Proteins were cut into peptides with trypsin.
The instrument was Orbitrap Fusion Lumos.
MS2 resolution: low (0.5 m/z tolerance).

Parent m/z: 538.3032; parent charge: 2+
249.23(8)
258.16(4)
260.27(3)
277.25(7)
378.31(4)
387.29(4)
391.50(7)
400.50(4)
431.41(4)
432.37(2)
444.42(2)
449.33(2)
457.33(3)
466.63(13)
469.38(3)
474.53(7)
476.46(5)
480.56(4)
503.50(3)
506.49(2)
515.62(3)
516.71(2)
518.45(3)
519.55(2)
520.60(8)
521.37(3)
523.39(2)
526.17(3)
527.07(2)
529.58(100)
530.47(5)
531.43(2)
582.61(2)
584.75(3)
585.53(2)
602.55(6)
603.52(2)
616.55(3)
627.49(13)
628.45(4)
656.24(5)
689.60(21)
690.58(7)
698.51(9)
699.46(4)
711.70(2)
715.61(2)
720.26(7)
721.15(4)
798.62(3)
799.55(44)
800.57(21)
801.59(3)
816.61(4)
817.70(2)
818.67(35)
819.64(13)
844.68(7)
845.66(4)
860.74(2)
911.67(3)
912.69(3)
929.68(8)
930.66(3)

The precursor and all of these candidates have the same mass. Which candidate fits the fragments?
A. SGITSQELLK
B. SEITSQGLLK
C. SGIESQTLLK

Chosen: C (SGIESQTLLK). Matched fragment ions of the b and y series: 6 for A, 5 for B and 10 for C.

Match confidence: very strong
Fragment assignments:
y2: 260.27
y4: 474.53
y6: 689.60
y7: 818.67
y8++: 466.63
b4: 387.29
b8: 816.61
b9: 929.68
b8-H2O: 798.62
b8-NH3: 799.55
b9-H2O: 911.67
prec-H2O++: 529.58
y6 M+1: 690.58
b8-NH3 M+1: 800.57
b8 M+1: 817.70
y7 M+1: 819.64
b9 M+1: 930.66